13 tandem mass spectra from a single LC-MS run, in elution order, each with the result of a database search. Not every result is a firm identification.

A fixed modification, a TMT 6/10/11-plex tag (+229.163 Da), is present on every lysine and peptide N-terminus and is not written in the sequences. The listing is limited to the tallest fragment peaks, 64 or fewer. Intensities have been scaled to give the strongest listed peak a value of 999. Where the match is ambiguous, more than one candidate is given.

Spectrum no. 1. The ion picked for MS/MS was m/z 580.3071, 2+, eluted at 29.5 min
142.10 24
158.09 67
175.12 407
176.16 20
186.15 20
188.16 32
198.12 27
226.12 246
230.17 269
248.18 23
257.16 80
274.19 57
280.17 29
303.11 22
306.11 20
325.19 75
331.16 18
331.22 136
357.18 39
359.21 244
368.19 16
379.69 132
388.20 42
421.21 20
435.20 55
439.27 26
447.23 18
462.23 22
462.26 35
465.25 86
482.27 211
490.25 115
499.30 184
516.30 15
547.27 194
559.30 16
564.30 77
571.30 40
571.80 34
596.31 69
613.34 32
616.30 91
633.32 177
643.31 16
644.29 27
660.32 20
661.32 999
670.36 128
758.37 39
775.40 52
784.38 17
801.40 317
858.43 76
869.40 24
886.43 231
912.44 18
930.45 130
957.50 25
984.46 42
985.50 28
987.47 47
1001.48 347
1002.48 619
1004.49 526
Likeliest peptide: EMGNPQVR 0.99
Share of listed intensity explained: 64%
Bond coverage: 7 of 7
Annotation: 158.09 -> y(1)-NH3 | 175.12 -> y(1) | 198.12 -> int(PQ-CO) | 226.12 -> int(PQ) | 230.17 -> intact tag | 257.16 -> y(2)-NH3 | 274.19 -> y(2) | 303.11 -> int(MGN) | 325.19 -> int(PQV) | 331.22 -> a(1) | 359.21 -> b(1) | 462.26 -> a(2) | 482.27 -> y(4)-NH3 | 490.25 -> b(2) | 499.30 -> y(4) | 547.27 -> b(3) | 571.30 -> precursor-H2O^2 | 571.80 -> precursor-NH3^2 | 596.31 -> y(5)-NH3 | 613.34 -> y(5) | 633.32 -> a(4) | 643.31 -> b(4)-H2O | 644.29 -> b(4)-NH3 | 661.32 -> b(4) | 670.36 -> y(6) | 758.37 -> b(5) | 784.38 -> y(7)-NH3 | 801.40 -> y(7) | 858.43 -> a(6) | 869.40 -> b(6)-NH3 | 886.43 -> b(6) | 957.50 -> a(7) | 985.50 -> b(7)

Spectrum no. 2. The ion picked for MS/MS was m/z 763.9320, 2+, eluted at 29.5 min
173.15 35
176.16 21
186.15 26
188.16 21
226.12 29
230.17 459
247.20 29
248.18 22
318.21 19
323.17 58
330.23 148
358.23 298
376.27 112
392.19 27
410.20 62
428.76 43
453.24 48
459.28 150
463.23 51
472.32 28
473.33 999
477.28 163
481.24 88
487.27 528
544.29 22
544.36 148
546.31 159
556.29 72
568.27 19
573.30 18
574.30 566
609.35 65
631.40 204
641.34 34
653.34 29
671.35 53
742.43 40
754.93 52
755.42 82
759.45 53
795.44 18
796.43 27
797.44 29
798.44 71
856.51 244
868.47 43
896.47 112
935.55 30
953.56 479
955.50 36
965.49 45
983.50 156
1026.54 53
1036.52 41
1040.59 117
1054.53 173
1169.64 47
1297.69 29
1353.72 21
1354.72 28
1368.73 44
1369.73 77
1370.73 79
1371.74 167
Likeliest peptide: QESPPQSAPK 0.99
Share of listed intensity explained: 85%
Bond coverage: 9 of 9
Annotation: 226.12 -> int(PQ) | 230.17 -> intact tag | 323.17 -> int(PPQ) | 330.23 -> a(1) | 358.23 -> b(1) | 376.27 -> y(1) | 410.20 -> int(SPPQ) | 428.76 -> y(6)^2 | 459.28 -> a(2) | 473.33 -> y(2) | 477.28 -> y(7)^2 | 481.24 -> int(PPQSA) | 487.27 -> b(2) | 544.36 -> y(3) | 546.31 -> a(3) | 556.29 -> b(3)-H2O | 574.30 -> b(3) | 631.40 -> y(4) | 653.34 -> b(4)-H2O | 671.35 -> b(4) | 742.43 -> y(5)-NH3 | 754.93 -> precursor-H2O^2 | 755.42 -> precursor-NH3^2 | 759.45 -> y(5) | 856.51 -> y(6) | 868.47 -> a(6) | 896.47 -> b(6) | 935.55 -> y(7)-H2O | 953.56 -> y(7) | 955.50 -> a(7) | 965.49 -> b(7)-H2O | 983.50 -> b(7) | 1026.54 -> a(8) | 1036.52 -> b(8)-H2O | 1040.59 -> y(8) | 1054.53 -> b(8) | 1169.64 -> y(9)

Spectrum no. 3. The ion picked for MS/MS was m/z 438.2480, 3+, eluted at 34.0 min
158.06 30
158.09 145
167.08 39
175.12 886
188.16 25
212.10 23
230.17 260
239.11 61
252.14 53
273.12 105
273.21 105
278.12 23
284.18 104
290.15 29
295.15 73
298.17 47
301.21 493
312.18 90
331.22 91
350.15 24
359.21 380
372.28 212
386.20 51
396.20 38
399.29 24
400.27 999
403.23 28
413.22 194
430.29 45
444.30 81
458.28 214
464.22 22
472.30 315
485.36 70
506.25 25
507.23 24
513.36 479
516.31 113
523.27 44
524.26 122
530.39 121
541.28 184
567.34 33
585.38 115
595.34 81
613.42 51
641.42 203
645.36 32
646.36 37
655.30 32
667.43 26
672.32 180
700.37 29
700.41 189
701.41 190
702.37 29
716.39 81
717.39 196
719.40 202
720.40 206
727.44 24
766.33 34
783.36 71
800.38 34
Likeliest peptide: AVLQMQTHR 0.99
Share of listed intensity explained: 59%
Bond coverage: 8 of 8
Annotation: 158.09 -> y(1)-NH3 | 175.12 -> y(1) | 230.17 -> intact tag | 239.11 -> int(TH) | 273.21 -> a(1) | 295.15 -> y(2)-NH3 | 301.21 -> b(1) | 312.18 -> y(2) | 372.28 -> a(2) | 396.20 -> y(3)-NH3 | 400.27 -> b(2) | 413.22 -> y(3) | 485.36 -> a(3) | 513.36 -> b(3) | 523.27 -> y(4)-H2O | 524.26 -> y(4)-NH3 | 541.28 -> y(4) | 613.42 -> a(4) | 641.42 -> b(4) | 655.30 -> y(5)-NH3 | 672.32 -> y(5) | 783.36 -> y(6)-NH3 | 800.38 -> y(6)

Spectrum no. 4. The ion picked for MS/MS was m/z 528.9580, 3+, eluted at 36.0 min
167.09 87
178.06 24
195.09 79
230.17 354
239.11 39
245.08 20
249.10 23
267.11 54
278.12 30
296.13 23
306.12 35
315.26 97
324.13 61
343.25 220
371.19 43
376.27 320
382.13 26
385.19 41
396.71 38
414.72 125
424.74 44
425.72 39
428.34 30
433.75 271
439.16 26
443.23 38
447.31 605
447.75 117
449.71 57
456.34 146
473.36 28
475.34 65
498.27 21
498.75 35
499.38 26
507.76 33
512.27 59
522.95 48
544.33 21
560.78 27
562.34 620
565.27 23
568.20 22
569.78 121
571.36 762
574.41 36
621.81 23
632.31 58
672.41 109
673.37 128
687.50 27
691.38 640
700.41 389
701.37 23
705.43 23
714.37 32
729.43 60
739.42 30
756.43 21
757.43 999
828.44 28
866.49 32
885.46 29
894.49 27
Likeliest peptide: LIDEGHEDAK 0.99
Share of listed intensity explained: 87%
Bond coverage: 9 of 9
Annotation: 167.09 -> int(GH-CO) | 195.09 -> int(GH) | 230.17 -> intact tag | 239.11 -> int(HE-CO) | 245.08 -> int(DE) | 249.10 -> int(HE-H2O) | 267.11 -> int(HE) | 306.12 -> int(EGH-H2O) | 315.26 -> a(1) | 324.13 -> int(EGH) | 343.25 -> b(1) | 376.27 -> y(1) | 382.13 -> int(HED) | 414.72 -> y(5)^2 | 428.34 -> a(2) | 439.16 -> int(DEGH) | 443.23 -> y(6)^2 | 447.31 -> y(2) | 447.75 -> b(6)^2 | 456.34 -> b(2) | 498.75 -> y(7)-H2O^2 | 507.76 -> y(7)^2 | 512.27 -> b(7)^2 | 522.95 -> precursor-H2O^3 | 544.33 -> y(3)-H2O | 560.78 -> b(8)-H2O^2 | 562.34 -> y(3) | 565.27 -> y(8)^2 | 569.78 -> b(8)^2 | 571.36 -> b(3) | 621.81 -> y(9)^2 | 672.41 -> a(4) | 673.37 -> y(4)-H2O | 691.38 -> y(4) | 700.41 -> b(4) | 729.43 -> a(5) | 739.42 -> b(5)-H2O | 757.43 -> b(5) | 828.44 -> y(5) | 866.49 -> a(6) | 885.46 -> y(6) | 894.49 -> b(6)

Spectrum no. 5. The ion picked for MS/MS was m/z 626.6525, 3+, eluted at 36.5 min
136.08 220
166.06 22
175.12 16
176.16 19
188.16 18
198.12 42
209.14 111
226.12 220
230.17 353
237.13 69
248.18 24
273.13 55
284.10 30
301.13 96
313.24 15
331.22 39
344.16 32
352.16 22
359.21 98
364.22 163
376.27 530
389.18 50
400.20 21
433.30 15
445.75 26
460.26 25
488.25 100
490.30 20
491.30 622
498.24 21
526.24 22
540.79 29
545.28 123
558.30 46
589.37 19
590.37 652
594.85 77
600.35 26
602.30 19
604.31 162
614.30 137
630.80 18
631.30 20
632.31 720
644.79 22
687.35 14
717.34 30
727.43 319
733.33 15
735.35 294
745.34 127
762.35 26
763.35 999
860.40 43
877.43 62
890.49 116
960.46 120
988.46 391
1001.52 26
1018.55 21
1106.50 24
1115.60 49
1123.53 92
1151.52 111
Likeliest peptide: EEGSMPQYHVDK 0.99
Share of listed intensity explained: 92%
Bond coverage: 11 of 11
Annotation: 136.08 -> Imm-Y | 198.12 -> int(PQ-CO) | 209.14 -> int(HV-CO) | 226.12 -> int(PQ) | 230.17 -> intact tag | 237.13 -> int(HV) | 273.13 -> int(YH-CO) | 301.13 -> int(YH) | 331.22 -> a(1) | 352.16 -> int(HVD) | 359.21 -> b(1) | 364.22 -> y(4)^2 | 376.27 -> y(1) | 389.18 -> int(PQY) | 400.20 -> int(YHV) | 445.75 -> y(5)^2 | 460.26 -> a(2) | 488.25 -> b(2) | 491.30 -> y(2) | 526.24 -> int(PQYH) | 545.28 -> b(3) | 558.30 -> y(7)^2 | 590.37 -> y(3) | 604.31 -> a(4) | 614.30 -> b(4)-H2O | 632.31 -> b(4) | 644.79 -> b(9)^2 | 727.43 -> y(4) | 735.35 -> a(5) | 745.34 -> b(5)-H2O | 763.35 -> b(5) | 860.40 -> b(6) | 890.49 -> y(5) | 960.46 -> a(7) | 988.46 -> b(7) | 1001.52 -> y(6)-NH3 | 1018.55 -> y(6) | 1115.60 -> y(7) | 1123.53 -> a(8) | 1151.52 -> b(8)

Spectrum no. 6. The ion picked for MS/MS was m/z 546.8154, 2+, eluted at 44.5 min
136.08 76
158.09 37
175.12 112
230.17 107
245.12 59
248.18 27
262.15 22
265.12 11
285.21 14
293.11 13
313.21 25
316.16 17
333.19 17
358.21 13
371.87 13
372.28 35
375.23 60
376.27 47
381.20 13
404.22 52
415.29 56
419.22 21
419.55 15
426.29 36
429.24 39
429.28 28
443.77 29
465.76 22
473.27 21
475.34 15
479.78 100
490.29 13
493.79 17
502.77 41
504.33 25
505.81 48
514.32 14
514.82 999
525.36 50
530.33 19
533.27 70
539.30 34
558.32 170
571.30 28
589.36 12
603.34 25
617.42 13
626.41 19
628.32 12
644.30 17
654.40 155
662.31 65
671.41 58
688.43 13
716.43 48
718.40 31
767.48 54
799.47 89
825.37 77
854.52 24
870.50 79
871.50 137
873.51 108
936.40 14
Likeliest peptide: M(ox)LVELSR 0.90
Share of listed intensity explained: 50%
Bond coverage: 6 of 6
Annotation: 158.09 -> y(1)-NH3 | 175.12 -> y(1) | 230.17 -> intact tag | 245.12 -> y(2)-NH3 | 262.15 -> y(2) | 358.21 -> y(3)-NH3 | 375.23 -> y(3) | 426.29 -> b(2)-CH4SO | 490.29 -> b(2) | 514.82 -> precursor-CH4SO^2 | 525.36 -> b(3)-CH4SO | 589.36 -> b(3) | 603.34 -> y(5) | 654.40 -> b(4)-CH4SO | 716.43 -> y(6) | 718.40 -> b(4) | 767.48 -> b(5)-CH4SO | 854.52 -> b(6)-CH4SO

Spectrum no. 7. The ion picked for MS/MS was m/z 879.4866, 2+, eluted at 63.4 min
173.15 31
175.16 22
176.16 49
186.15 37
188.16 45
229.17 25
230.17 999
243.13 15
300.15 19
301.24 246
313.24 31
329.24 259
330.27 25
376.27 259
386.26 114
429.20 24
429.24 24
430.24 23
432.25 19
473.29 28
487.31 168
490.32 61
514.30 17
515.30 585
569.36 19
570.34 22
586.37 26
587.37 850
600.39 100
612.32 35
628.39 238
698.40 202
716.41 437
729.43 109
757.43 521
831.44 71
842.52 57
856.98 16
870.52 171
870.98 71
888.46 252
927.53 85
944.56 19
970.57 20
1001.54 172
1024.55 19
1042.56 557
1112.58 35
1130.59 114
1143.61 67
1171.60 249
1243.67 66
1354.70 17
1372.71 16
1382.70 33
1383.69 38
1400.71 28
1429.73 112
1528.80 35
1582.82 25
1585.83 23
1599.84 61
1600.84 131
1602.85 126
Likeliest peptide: VGEIELGDEPNK 0.99
Share of listed intensity explained: 89%
Bond coverage: 11 of 11
Annotation: 230.17 -> intact tag | 243.13 -> int(EI) | 300.15 -> int(GEI) | 301.24 -> a(1) | 329.24 -> b(1) | 376.27 -> y(1) | 386.26 -> b(2) | 429.20 -> int(GEIE) | 473.29 -> y(2)-NH3 | 487.31 -> a(3) | 490.32 -> y(2) | 515.30 -> b(3) | 569.36 -> y(3)-H2O | 570.34 -> y(3)-NH3 | 587.37 -> y(3) | 600.39 -> a(4) | 628.39 -> b(4) | 698.40 -> y(4)-H2O | 716.41 -> y(4) | 729.43 -> a(5) | 757.43 -> b(5) | 831.44 -> y(5) | 842.52 -> a(6) | 870.52 -> b(6) | 870.98 -> precursor-NH3^2 | 888.46 -> y(6) | 927.53 -> b(7) | 1001.54 -> y(7) | 1024.55 -> b(8)-H2O | 1042.56 -> b(8) | 1112.58 -> y(8)-H2O | 1130.59 -> y(8) | 1143.61 -> a(9) | 1171.60 -> b(9) | 1243.67 -> y(9) | 1354.70 -> y(10)-H2O | 1372.71 -> y(10) | 1382.70 -> b(11) | 1383.69 -> b(11)+i | 1429.73 -> y(11)

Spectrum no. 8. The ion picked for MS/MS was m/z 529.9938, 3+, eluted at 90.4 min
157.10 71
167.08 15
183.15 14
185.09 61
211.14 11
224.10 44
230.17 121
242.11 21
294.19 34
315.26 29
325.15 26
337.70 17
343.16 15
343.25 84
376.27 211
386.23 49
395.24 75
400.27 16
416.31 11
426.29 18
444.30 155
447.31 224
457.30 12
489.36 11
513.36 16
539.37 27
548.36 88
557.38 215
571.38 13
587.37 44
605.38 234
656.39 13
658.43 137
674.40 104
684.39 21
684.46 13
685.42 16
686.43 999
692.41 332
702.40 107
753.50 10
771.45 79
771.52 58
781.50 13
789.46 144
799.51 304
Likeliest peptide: LTLELPSGTAK 0.99
Share of listed intensity explained: 94%
Bond coverage: 10 of 10
Annotation: 157.10 -> int(PS-CO) | 167.08 -> int(PS-H2O) | 183.15 -> int(LP-CO) | 185.09 -> int(PS) | 211.14 -> int(LP) | 224.10 -> int(PSG-H2O) | 230.17 -> intact tag | 242.11 -> int(PSG) | 294.19 -> y(4)-H2O^2 | 315.26 -> a(1) | 337.70 -> y(5)-H2O^2 | 343.16 -> int(PSGT) | 343.25 -> b(1) | 376.27 -> y(1) | 386.23 -> y(6)-H2O^2 | 395.24 -> y(6)^2 | 416.31 -> a(2) | 426.29 -> b(2)-H2O | 444.30 -> b(2) | 447.31 -> y(2) | 539.37 -> b(3)-H2O | 548.36 -> y(3) | 557.38 -> b(3) | 587.37 -> y(4)-H2O | 605.38 -> y(4) | 658.43 -> a(4) | 674.40 -> y(5)-H2O | 686.43 -> b(4) | 692.41 -> y(5) | 771.45 -> y(6)-H2O | 771.52 -> a(5) | 781.50 -> b(5)-H2O | 789.46 -> y(6) | 799.51 -> b(5)

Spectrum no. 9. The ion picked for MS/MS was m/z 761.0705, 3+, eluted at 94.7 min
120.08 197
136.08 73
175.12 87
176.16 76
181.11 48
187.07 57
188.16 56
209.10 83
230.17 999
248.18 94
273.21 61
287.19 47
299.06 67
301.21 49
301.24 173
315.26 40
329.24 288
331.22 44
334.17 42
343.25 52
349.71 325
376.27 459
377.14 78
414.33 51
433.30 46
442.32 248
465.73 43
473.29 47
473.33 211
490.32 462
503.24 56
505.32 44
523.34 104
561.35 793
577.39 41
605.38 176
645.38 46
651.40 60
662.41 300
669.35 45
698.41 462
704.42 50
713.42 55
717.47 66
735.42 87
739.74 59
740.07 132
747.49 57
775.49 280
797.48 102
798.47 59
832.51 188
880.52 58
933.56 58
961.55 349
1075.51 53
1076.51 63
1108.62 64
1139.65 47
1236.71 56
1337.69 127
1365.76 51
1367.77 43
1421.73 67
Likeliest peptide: VIYGLGEFNDM(ox)VHANK 0.99
Share of listed intensity explained: 77%
Bond coverage: 14 of 15
Annotation: 120.08 -> Imm-F | 136.08 -> Imm-Y | 181.11 -> int(HA-CO) | 187.07 -> int(GE) | 209.10 -> int(HA) | 230.17 -> intact tag | 301.24 -> a(1) | 329.24 -> b(1) | 334.17 -> int(IYG) | 349.71 -> y(4)^2 | 376.27 -> y(1) | 377.14 -> int(FND) | 414.33 -> a(2) | 442.32 -> b(2) | 473.29 -> y(2)-NH3 | 490.32 -> y(2) | 561.35 -> y(3) | 577.39 -> a(3) | 605.38 -> b(3) | 662.41 -> b(4) | 698.41 -> y(4) | 739.74 -> precursor-CH4SO^3 | 740.07 -> precursor-CH4SO^3+i | 747.49 -> a(5) | 775.49 -> b(5) | 797.48 -> y(5) | 832.51 -> b(6) | 880.52 -> y(6)-CH4SO | 933.56 -> a(7) | 961.55 -> b(7) | 1108.62 -> b(8) | 1337.69 -> b(10)

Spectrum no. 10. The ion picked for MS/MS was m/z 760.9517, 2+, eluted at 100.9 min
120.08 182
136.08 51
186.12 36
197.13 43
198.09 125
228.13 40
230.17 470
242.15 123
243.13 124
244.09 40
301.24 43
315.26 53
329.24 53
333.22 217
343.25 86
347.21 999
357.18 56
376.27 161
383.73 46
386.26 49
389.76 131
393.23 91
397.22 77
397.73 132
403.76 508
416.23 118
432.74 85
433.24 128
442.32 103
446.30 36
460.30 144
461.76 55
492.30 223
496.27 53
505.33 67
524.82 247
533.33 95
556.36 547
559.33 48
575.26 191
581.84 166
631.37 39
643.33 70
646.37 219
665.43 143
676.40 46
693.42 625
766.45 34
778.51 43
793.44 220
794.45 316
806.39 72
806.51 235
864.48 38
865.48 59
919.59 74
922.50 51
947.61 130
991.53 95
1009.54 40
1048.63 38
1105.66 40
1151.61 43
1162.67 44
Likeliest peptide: ADPILMFQK 0.20 or ADPLIMFQK 0.20 or something else 0.60
I/L variants: identical fragment masses.
Annotation, assuming the first: 120.08 -> Imm-F | 230.17 -> intact tag | 376.27 -> y(1) | 416.23 -> b(2) | 1105.66 -> y(7)

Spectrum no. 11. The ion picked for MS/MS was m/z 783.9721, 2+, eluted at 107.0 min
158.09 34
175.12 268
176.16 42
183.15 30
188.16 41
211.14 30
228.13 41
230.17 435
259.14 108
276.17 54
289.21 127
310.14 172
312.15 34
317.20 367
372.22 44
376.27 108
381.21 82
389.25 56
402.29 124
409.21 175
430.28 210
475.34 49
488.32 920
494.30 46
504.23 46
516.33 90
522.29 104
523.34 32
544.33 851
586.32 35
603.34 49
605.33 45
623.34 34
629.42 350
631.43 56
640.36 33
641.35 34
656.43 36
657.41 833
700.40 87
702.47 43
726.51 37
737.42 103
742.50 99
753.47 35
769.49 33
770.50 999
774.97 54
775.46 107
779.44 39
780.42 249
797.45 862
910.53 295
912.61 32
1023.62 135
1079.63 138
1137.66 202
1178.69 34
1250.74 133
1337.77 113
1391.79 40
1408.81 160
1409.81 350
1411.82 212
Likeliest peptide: SLNILPPDVLTR 0.99
Share of listed intensity explained: 84%
Bond coverage: 11 of 11
Annotation: 158.09 -> y(1)-NH3 | 175.12 -> y(1) | 183.15 -> int(LP-CO) | 211.14 -> int(LP) | 228.13 -> int(LN) | 230.17 -> intact tag | 259.14 -> y(2)-NH3 | 276.17 -> y(2) | 289.21 -> a(1) | 310.14 -> int(PPD) | 312.15 -> int(PDV) | 317.20 -> b(1) | 372.22 -> y(3)-NH3 | 389.25 -> y(3) | 402.29 -> a(2) | 409.21 -> int(PPDV) | 430.28 -> b(2) | 488.32 -> y(4) | 516.33 -> a(3) | 522.29 -> int(PPDVL) | 544.33 -> b(3) | 586.32 -> y(5)-NH3 | 603.34 -> y(5) | 623.34 -> int(PPDVLT) | 629.42 -> a(4) | 657.41 -> b(4) | 700.40 -> y(6) | 742.50 -> a(5) | 753.47 -> b(5)-NH3 | 770.50 -> b(5) | 774.97 -> precursor-H2O^2 | 775.46 -> precursor-NH3^2 | 779.44 -> y(7)-H2O | 780.42 -> y(7)-NH3 | 797.45 -> y(7) | 910.53 -> y(8) | 1023.62 -> y(9) | 1079.63 -> b(8) | 1137.66 -> y(10) | 1178.69 -> b(9) | 1250.74 -> y(11)

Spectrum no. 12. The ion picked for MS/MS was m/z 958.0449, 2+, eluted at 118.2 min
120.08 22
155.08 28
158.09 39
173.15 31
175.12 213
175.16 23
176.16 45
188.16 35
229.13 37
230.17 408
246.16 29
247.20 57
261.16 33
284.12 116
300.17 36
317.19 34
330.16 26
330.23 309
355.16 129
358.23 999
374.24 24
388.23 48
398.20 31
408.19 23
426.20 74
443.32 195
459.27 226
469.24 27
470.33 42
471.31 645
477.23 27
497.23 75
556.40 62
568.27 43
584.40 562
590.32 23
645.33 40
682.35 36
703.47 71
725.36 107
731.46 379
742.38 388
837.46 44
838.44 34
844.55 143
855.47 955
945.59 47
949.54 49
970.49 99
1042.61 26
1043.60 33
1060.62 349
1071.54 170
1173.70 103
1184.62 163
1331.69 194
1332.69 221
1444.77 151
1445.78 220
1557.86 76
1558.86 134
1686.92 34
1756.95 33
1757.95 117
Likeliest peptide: QILFLTDIPGEAAAAR 0.99
Share of listed intensity explained: 93%
Bond coverage: 14 of 15
Annotation: 120.08 -> Imm-F | 155.08 -> int(PG) | 158.09 -> y(1)-NH3 | 175.12 -> y(1) | 229.13 -> y(2)-NH3 | 230.17 -> intact tag | 246.16 -> y(2) | 261.16 -> int(LF) | 284.12 -> int(PGE) | 300.17 -> y(3)-NH3 | 317.19 -> y(3) | 330.16 -> int(LTD) | 330.23 -> a(1) | 355.16 -> int(PGEA) | 358.23 -> b(1) | 374.24 -> int(ILF) | 388.23 -> y(4) | 426.20 -> int(PGEAA) | 443.32 -> a(2) | 459.27 -> y(5) | 471.31 -> b(2) | 477.23 -> y(10)-NH3^2 | 497.23 -> int(PGEAAA) | 556.40 -> a(3) | 584.40 -> b(3) | 645.33 -> y(7) | 703.47 -> a(4) | 725.36 -> y(8)-NH3 | 731.46 -> b(4) | 742.38 -> y(8) | 837.46 -> y(9)-H2O | 838.44 -> y(9)-NH3 | 844.55 -> b(5) | 855.47 -> y(9) | 945.59 -> b(6) | 949.54 -> precursor-NH3^2 | 970.49 -> y(10) | 1042.61 -> b(7)-H2O | 1043.60 -> b(7)-NH3 | 1060.62 -> b(7) | 1071.54 -> y(11) | 1173.70 -> b(8) | 1184.62 -> y(12) | 1331.69 -> y(13) | 1332.69 -> y(13)+i | 1444.77 -> y(14) | 1445.78 -> y(14)+i | 1557.86 -> y(15) | 1558.86 -> y(15)+i

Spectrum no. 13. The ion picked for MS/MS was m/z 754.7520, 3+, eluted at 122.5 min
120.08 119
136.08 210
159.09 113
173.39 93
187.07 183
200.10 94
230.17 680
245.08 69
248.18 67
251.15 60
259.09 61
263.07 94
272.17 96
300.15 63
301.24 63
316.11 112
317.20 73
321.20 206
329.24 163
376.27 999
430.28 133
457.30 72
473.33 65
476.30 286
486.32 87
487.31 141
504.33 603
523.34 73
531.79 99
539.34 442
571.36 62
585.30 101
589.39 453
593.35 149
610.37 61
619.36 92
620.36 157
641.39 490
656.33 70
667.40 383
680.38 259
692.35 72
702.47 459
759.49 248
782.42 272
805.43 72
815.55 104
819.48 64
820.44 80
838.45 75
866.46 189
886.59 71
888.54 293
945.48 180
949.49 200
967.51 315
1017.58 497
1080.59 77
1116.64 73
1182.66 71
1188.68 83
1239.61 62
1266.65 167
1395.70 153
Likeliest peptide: SIYSWTIADELLHQK 0.99
Share of listed intensity explained: 47%
Bond coverage: 12 of 14
Annotation: 136.08 -> Imm-Y | 159.09 -> Imm-W | 230.17 -> intact tag | 300.15 -> int(IAD) | 316.11 -> int(ADE) | 317.20 -> b(1) | 321.20 -> y(3)^2 | 376.27 -> y(1) | 430.28 -> b(2) | 486.32 -> y(2)-H2O | 487.31 -> y(2)-NH3 | 504.33 -> y(2) | 593.35 -> b(3) | 641.39 -> y(3) | 680.38 -> b(4) | 866.46 -> b(5) | 949.49 -> b(6)-H2O | 967.51 -> b(6) | 1080.59 -> b(7) | 1182.66 -> y(8) | 1266.65 -> b(9) | 1395.70 -> b(10)

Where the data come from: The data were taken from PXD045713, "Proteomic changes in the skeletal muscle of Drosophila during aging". Sample from Drosophila melanogaster. Sample conditions: run type: fraction series; strain: w1118; material: thorax (skeletal muscle), male; mixed conditions: age 1 week and 8 weeks; fraction: 4. Peptides were produced with trypsin as the protease. Mass spectrometer Orbitrap Fusion, fragmentation HCD.